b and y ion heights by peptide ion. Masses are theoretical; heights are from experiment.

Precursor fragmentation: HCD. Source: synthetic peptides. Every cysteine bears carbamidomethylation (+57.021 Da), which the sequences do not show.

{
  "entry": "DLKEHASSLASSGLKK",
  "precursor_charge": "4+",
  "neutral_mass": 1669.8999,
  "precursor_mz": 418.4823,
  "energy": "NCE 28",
  "mz_array": [147.113, 194.650, 223.160, 229.118, 266.676, 275.208, 310.192, 312.161, 345.711, 347.680, 350.205, 351.517, 380.528, 388.292, 391.196, 402.253, 434.712, 438.905, 445.313, 445.769, 466.240, 481.604, 486.256, 489.285, 491.254, 508.939, 524.803, 526.772, 532.345, 570.288, 593.333, 619.377, 623.315, 657.854, 690.414, 694.352, 803.499, 868.416, 890.531],
  "intensity_array": [32, 4, 22, 36, 48, 32, 55, 58, 24, 25, 3, 2, 4, 16, 23, 24, 78, 10, 100, 22, 8, 67, 5, 89, 93, 5, 21, 55, 99, 13, 7, 98, 24, 6, 44, 3, 7, 6, 2],
  "ion": ["y1", "y3(2+)", "y4(2+)", "b2", "y5(2+)", "y2", "y6(2+)", "b5(2+)", "y7(2+)", "b6(2+)", "y11(3+)", "b10(3+)", "b11(3+)", "y3", "b7(2+)", "y8(2+)", "b8(2+)", "y13(3+)", "y4", "y9(2+)", "b14(3+)", "y14(3+)", "b4", "y10(2+)", "b9(2+)", "b15(3+)", "y11(2+)", "b10(2+)", "y5", "b11(2+)", "y12(2+)", "y6", "b5", "y13(2+)", "y7", "b6", "y8", "b8", "y9"]
}

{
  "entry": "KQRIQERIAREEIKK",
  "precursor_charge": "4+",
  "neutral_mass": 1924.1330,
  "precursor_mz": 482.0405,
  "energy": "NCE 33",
  "mz_array": [130.102, 147.113, 275.208, 381.572, 388.292, 413.262, 427.262, 470.276, 470.278, 493.803, 504.967, 513.290, 550.985, 557.000, 593.683, 599.687, 640.389, 783.447, 825.974, 834.997],
  "intensity_array": [2, 13, 1, 1, 1, 1, 2, 5, 5, 1, 1, 19, 8, 19, 100, 69, 1, 1, 1, 1],
  "ion": ["y3(3+)", "y1", "y2", "y9(3+)", "y3", "b3", "b10(3+)", "b11(3+)", "b7(2+)", "y8(2+)", "y12(3+)", "b12(3+)", "b13(3+)", "y13(3+)", "b14(3+)", "y14(3+)", "b10(2+)", "b6", "b13(2+)", "y13(2+)"]
}

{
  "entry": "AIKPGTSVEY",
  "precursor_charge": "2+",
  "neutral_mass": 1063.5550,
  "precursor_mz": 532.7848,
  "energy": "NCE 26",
  "mz_array": [182.081, 185.128, 311.124, 313.223, 328.192, 377.727, 410.192, 410.276, 440.724, 442.248, 467.298, 497.224, 497.266, 568.345, 655.377, 752.346, 754.446, 880.441, 883.488, 993.525],
  "intensity_array": [100, 24, 20, 7, 2, 4, 2, 1, 1, 16, 1, 1, 1, 6, 22, 74, 62, 72, 79, 2],
  "ion": ["y1", "b2", "y2", "b3", "b7(2+)", "b8(2+)", "y3", "b4", "y8(2+)", "b9(2+)", "b5", "y4", "y9(2+)", "b6", "b7", "y7", "b8", "y8", "b9", "y9"]
}

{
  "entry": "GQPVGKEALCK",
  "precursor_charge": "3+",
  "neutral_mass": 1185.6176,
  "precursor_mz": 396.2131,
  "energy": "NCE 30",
  "mz_array": [147.113, 186.087, 283.140, 307.143, 374.705, 403.215, 420.228, 452.750, 491.265, 501.276, 620.307, 748.402, 805.424, 904.492],
  "intensity_array": [15, 66, 1, 41, 5, 27, 15, 30, 27, 82, 27, 9, 100, 32],
  "ion": ["y1", "b2", "b3", "y2", "y6(2+)", "y7(2+)", "y3", "y8(2+)", "y4", "y9(2+)", "y5", "y6", "y7", "y8"]
}

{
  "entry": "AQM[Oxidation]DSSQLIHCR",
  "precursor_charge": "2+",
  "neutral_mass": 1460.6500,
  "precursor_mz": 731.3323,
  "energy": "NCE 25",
  "mz_array": [175.119, 200.103, 335.150, 472.209, 585.293, 631.784, 695.814, 698.377, 877.372, 990.456, 1000.499, 1115.526],
  "intensity_array": [18, 20, 45, 100, 36, 40, 19, 19, 21, 22, 30, 30],
  "ion": ["y1", "b2", "y2", "y3", "y4", "y10(2+)", "y11(2+)", "y5", "b8", "b9", "y8", "y9"]
}

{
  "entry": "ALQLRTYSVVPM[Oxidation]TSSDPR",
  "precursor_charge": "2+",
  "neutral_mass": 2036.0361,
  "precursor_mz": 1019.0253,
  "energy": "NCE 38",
  "mz_array": [175.119, 185.128, 272.172, 313.187, 426.271, 561.263, 582.372, 662.310, 906.399, 933.515, 1032.584, 1131.652, 1765.879],
  "intensity_array": [12, 1, 100, 2, 1, 1, 1, 1, 1, 1, 1, 2, 1],
  "ion": ["y1", "b2", "y2", "b3", "b4", "y5", "b5", "y6", "y8", "b8", "b9", "b10", "b16"]
}

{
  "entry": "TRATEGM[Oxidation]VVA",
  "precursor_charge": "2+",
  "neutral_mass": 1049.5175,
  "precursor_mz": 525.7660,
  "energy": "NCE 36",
  "mz_array": [189.123, 258.156, 280.145, 288.192, 308.656, 329.193, 382.174, 430.241, 431.708, 559.283, 616.305, 763.340, 862.409, 961.477],
  "intensity_array": [17, 2, 1, 1, 5, 1, 12, 2, 1, 7, 52, 100, 41, 1],
  "ion": ["y2", "b2", "b5(2+)", "y3", "b6(2+)", "b3", "b7(2+)", "b4", "b8(2+)", "b5", "b6", "b7", "b8", "b9"]
}

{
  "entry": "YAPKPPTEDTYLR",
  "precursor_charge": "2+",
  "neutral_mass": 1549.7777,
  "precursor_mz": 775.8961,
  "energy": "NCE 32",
  "mz_array": [175.119, 235.108, 332.160, 451.266, 497.746, 546.272, 552.314, 557.308, 610.320, 658.846, 667.341, 694.364, 796.384, 897.431, 994.484, 1091.537, 1219.632, 1316.684],
  "intensity_array": [5, 5, 1, 1, 7, 100, 11, 2, 3, 8, 3, 2, 2, 2, 17, 88, 4, 7],
  "ion": ["y1", "b2", "b3", "y3", "y8(2+)", "y9(2+)", "y4", "b5", "y10(2+)", "y11(2+)", "y5", "y12(2+)", "y6", "y7", "y8", "y9", "y10", "y11"]
}

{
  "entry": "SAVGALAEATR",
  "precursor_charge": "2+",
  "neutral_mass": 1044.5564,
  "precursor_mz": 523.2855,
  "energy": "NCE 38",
  "mz_array": [159.076, 175.119, 258.145, 274.145, 276.167, 315.166, 330.687, 347.204, 366.206, 386.203, 394.717, 444.251, 476.246, 499.287, 547.283, 570.325, 660.367, 731.405, 770.404, 788.426, 887.495, 958.532],
  "intensity_array": [60, 21, 9, 1, 6, 7, 1, 26, 1, 6, 1, 1, 21, 1, 56, 1, 37, 19, 2, 100, 16, 1],
  "ion": ["b2", "y1", "b3", "y5(2+)", "y2", "b4", "y6(2+)", "y3", "y7(2+)", "b5", "y8(2+)", "y9(2+)", "y4", "b6", "y5", "b7", "y6", "y7", "b9", "y8", "y9", "y10"]
}

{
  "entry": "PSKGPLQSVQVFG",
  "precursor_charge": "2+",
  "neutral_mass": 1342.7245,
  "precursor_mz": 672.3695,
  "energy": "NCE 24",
  "mz_array": [185.092, 223.108, 313.187, 322.176, 447.756, 450.235, 511.785, 561.319, 580.345, 634.854, 636.335, 708.404, 764.394, 795.436, 894.504, 1022.563, 1031.552, 1121.631],
  "intensity_array": [4, 47, 14, 13, 4, 5, 41, 100, 17, 64, 4, 31, 5, 4, 25, 30, 4, 36],
  "ion": ["b2", "y2", "b3", "y3", "b9(2+)", "y4", "b10(2+)", "b11(2+)", "b6", "b12(2+)", "y6", "b7", "y7", "b8", "b9", "b10", "y10", "b11"]
}

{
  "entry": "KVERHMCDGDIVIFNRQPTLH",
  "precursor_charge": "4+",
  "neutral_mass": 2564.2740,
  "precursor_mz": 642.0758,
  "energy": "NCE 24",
  "mz_array": [156.077, 269.161, 391.211, 467.261, 471.226, 528.739, 612.846, 614.763, 639.310, 657.661, 669.388, 671.306, 700.347, 720.840, 737.030, 755.412, 766.381, 777.382, 780.044, 804.075, 812.926, 813.067, 892.941, 1012.532],
  "intensity_array": [100, 7, 7, 8, 7, 17, 5, 20, 12, 6, 9, 19, 16, 24, 9, 19, 37, 7, 26, 17, 5, 40, 7, 6],
  "ion": ["y1", "y2", "b6(2+)", "y4", "b7(2+)", "b8(2+)", "y10(2+)", "b10(2+)", "y16(3+)", "b16(3+)", "y11(2+)", "b11(2+)", "b17(3+)", "b12(2+)", "y18(3+)", "y13(2+)", "b19(3+)", "b13(2+)", "y19(3+)", "b20(3+)", "y14(2+)", "y20(3+)", "y15(2+)", "y8"]
}